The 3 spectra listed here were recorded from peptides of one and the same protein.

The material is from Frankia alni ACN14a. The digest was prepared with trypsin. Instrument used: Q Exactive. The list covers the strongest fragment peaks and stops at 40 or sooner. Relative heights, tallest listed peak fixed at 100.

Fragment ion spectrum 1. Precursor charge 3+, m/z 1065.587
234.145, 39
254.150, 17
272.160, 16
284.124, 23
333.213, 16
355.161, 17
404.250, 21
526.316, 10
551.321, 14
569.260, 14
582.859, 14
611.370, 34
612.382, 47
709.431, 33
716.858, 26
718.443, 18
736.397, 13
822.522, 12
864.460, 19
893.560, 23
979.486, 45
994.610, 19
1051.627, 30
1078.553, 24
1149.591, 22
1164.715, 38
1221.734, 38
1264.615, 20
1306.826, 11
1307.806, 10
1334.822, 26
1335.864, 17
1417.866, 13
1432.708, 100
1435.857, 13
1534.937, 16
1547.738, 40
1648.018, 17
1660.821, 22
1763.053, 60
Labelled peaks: 234.145 y2 +SK, 333.213 y3 +V, 404.250 y4 +A, 551.321 y5 +F, 736.397 y7 +NA, 864.460 y8 +Q, 979.486 y9 +D, 1078.553 y10 +V, 1149.591 y11 +A, 1264.615 y12 +D, 1432.708 y14 +PA, 716.858 y14^2, 1547.738 y15 +D, 1660.821 y16 +L, 272.160 b3 +SLA, 612.382 b6 +ALR, 709.431 b7 +P, 822.522 b8 +L, 893.560 b9 +A, 994.610 b10 +T, 1051.627 b11 +G, 526.316 b11^2, 1164.715 b12 +L, 582.859 b12^2, 1221.734 b13 +G, 611.370 b13^2, 1334.822 b14 +L, 1435.857 b15 +T, 718.443 b15^2, 1534.937 b16 +V, 1648.018 b17 +L, 1763.053 b18 +D, 254.150 b3-H2O, 1417.866 b15-H2O, 1306.826 a14, 284.124 DPA internal, 355.161 PADA internal, 569.260 PADAVD internal
Best candidate: SLAALRPLATGLGLTVLDPADAVDQNAFAVSK, very high, 99%

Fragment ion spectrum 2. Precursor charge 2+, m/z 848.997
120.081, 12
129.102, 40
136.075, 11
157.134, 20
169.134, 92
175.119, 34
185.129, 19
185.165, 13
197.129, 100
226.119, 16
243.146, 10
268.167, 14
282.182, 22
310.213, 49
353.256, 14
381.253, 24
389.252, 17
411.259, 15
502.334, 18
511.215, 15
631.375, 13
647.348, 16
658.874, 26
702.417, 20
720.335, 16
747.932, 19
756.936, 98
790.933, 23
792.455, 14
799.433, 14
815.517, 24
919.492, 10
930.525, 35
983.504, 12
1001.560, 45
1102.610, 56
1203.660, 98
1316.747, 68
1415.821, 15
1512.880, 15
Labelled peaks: 389.252 y3 +NKK, 502.334 y4 +L, 631.375 y5 +E, 702.417 y6 +A, 930.525 y8 +DL, 1001.560 y9 +A, 1102.610 y10 +T, 1203.660 y11 +T, 1316.747 y12 +L, 658.874 y12^2, 1415.821 y13 +V, 1512.880 y14 +P, 756.936 y14^2, 792.455 y15^2 +A, 185.129 b2 +LA, 282.182 b3 +P, 381.253 b4 +V, 129.102 y1-H2O, 747.932 y14-H2O^2, 157.134 a2, 353.256 a4, 169.134 PV-CO internal, 197.129 PV internal, 243.146 NK internal, 268.167 APV internal, 310.213 PVL internal, 411.259 PVLT internal
Best candidate: LAPVLTTADLAELNKK, very high, 99%

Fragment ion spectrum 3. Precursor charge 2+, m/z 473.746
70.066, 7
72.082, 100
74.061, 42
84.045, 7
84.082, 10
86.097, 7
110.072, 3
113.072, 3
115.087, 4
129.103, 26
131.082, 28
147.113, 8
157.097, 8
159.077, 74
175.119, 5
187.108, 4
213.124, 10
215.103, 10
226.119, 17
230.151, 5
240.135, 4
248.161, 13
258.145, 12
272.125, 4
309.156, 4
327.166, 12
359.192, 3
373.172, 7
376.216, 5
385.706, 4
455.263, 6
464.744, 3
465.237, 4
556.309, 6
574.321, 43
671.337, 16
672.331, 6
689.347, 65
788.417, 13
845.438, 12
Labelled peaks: 147.113 y1 +K, 248.161 y2 +T, 376.216 y3 +Q, 574.321 y5 +TP, 689.347 y6 +D, 788.417 y7 +V, 845.438 y8 +G, 159.077 b2 +TG, 258.145 b3 +V, 373.172 b4 +D, 129.103 y1-H2O, 359.192 y3-NH3, 455.263 y4-H2O, 556.309 y5-H2O, 671.337 y6-H2O, 385.706 y7-H2O^2, 240.135 b3-H2O, 74.061 a1, 131.082 a2, 230.151 a3, 464.744 prec-H2O^2, 465.237 prec-NH3^2, 157.097 GV internal, 187.108 VD-CO internal, 215.103 VD internal, 226.119 PQ internal, 272.125 GVD internal, 309.156 TPQ-H2O internal, 327.166 TPQ internal, 70.066 immonium P, 72.082 immonium V, 84.045 immonium Q-NH3, 84.082 immonium K-NH3
Best candidate: TGVDTPQTK, very high, 99%

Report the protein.
Amino acid ABC transporter amino acid-binding protein (FRAAL6729, Q0RB36).

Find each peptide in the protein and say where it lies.
SLAALRPLATGLGLTVLDPADAVDQNAFAVSK (124-155), TGVDTPQTK (208-216), LAPVLTTADLAELNKK (276-291).

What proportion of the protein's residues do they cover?
They cover 18% of the protein, 57 of its 314 residues.